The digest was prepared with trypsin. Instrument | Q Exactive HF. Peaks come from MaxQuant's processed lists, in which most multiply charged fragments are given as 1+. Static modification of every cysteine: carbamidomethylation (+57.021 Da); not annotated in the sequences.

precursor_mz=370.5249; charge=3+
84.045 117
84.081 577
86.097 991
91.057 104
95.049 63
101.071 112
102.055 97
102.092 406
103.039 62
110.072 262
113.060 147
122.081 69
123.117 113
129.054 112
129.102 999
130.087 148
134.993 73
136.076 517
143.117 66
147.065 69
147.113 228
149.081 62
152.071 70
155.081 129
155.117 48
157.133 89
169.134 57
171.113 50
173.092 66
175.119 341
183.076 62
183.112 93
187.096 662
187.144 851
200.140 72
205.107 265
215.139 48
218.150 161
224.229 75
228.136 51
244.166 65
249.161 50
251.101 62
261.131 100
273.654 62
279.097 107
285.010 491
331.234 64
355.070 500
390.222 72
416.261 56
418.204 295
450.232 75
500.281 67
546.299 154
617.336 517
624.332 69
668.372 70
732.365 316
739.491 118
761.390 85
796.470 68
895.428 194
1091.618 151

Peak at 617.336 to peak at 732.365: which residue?
Here the gap is 115.029, a match for aspartate (D) with its residue mass of 115.027.

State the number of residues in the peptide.
The peptide has 9 residues.

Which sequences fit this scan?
{"TLYDAKQDR": "very high"}

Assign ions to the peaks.
y(1) (175.119) | y(3) (418.204) | y(4) (546.299) | y(4)(2+) (273.654) | y(5) (617.336) | y(6) (732.365) | y(7) (895.428) | b(2) (215.139) | a(2) (187.144) | immonium Q-NH3 (84.045) | immonium K-NH3 (84.081) | immonium L/I (86.097) | immonium Q (101.071) | immonium Y (136.076)

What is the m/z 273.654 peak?
At m/z 273.654 the ion is y(4)(2+), which denotes the last 4 residues (KQDR), charge 2+.

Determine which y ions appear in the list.
y1, y3, y4, y5, y6 and y7.

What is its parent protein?
Asparagine synthetase [glutamine-hydrolyzing] 1 (ASN1, P49089, Saccharomyces cerevisiae), residues 123 to 131.